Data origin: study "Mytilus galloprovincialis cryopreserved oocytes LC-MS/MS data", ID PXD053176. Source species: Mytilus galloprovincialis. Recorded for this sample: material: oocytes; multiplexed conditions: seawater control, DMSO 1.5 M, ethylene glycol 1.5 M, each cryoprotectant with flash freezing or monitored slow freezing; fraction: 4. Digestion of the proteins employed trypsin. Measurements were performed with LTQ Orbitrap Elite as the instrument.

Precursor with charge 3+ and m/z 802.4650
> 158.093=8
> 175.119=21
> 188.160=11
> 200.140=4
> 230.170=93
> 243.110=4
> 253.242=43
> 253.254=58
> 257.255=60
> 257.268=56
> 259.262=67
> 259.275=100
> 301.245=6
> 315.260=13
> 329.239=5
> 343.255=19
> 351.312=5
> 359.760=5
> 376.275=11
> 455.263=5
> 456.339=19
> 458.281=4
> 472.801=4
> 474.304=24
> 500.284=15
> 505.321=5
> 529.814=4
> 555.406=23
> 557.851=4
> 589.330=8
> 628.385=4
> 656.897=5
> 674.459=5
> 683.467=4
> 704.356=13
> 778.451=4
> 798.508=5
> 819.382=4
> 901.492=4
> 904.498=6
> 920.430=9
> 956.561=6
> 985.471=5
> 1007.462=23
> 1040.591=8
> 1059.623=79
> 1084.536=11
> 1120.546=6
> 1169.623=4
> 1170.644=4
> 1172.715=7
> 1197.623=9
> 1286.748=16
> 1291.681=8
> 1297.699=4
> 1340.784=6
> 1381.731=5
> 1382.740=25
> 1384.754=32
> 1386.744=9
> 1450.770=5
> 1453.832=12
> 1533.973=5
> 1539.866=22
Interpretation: (tmt)-VEGLK(tmt)EPEISSATTEK(tmt) - 90%
Matched intensity: 14%
Bonds covered: 8 of 15
Protein match: AarF domain-containing kinase (MGAL_10B003965, A0A8B6E1U6)
Protein positions: 454-469
Species: Mytilus galloprovincialis
Neutral mass: 2404.373 Da
Stretches of unproven order: G3-L4, K5-E6, P7-E8, I9-S11, A12-T14
Peak annotations:
* 230.170 = tag ion
* 301.245 = a1
* 329.239 = b1
* 376.275 = y1
* 458.281 = b2
* 505.321 = y2
* 557.851 = b6²⁺
* 628.385 = b4
* 778.451 = y5
* 1291.681 = y10
* 1340.784 = b8
Looks chimeric with: (tmt)-K(tmt)SAQADLNLSTDDDLSVR [z=3] - y1 175.119, y4 474.304, y5 589.330, b2 674.459, y6 704.356, y7 819.382, y8 920.430, y9 1007.462, b6 1059.623, y10 1120.546, b8 1286.748